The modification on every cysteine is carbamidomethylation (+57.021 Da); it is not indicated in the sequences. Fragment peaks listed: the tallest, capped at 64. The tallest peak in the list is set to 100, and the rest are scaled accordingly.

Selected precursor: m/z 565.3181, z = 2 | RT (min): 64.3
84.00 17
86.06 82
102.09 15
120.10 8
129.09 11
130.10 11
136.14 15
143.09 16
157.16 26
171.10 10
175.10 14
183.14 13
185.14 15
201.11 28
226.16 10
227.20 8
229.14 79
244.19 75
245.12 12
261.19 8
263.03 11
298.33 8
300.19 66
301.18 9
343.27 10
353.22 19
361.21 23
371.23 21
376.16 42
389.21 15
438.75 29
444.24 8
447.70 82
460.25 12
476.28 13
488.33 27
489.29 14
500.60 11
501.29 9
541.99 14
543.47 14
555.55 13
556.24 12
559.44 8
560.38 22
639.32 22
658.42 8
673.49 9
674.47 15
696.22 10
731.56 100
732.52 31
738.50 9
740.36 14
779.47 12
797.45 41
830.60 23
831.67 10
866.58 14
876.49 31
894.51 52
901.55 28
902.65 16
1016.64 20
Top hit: IDAVGMSLVPK
Match confidence: 0.50
Not ruled out: LDAVGMSLVPK, 0.50
The I/L forms fit the peaks equally well.
Precursor neutral mass: 1128.622 Da
Fragment ions, taking the likeliest candidate: 244.19 = y2 +PK, 343.27 = y3 +V, 543.47 = y5 +SL, 674.47 = y6 +M, 731.56 = y7 +G, 830.60 = y8 +V, 901.55 = y9 +A, 1016.64 = y10 +D, 229.14 = b2 +ID, 300.19 = b3 +A, 129.09 = y1-H2O, 226.16 = y2-H2O, 201.11 = a2, 371.23 = a4, 559.44 = a6, 556.24 = p-H2O++, 732.52 = y7 isotope, 831.67 = y8 isotope, 902.65 = y9 isotope

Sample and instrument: Sample species: Toxoplasma gondii. Cryo-EM structures of the Toxoplasma gondii conoid complexes were determined and conoid proteins identified. Proteomics of isolated conoid preparations (gel-separated, pooled sections) supported protein identification; a single run is deposited. The proteins underwent trypsin digestion. Spectrometer: Orbitrap Eclipse. Low-resolution MS/MS; allow 0.5 m/z on fragment masses.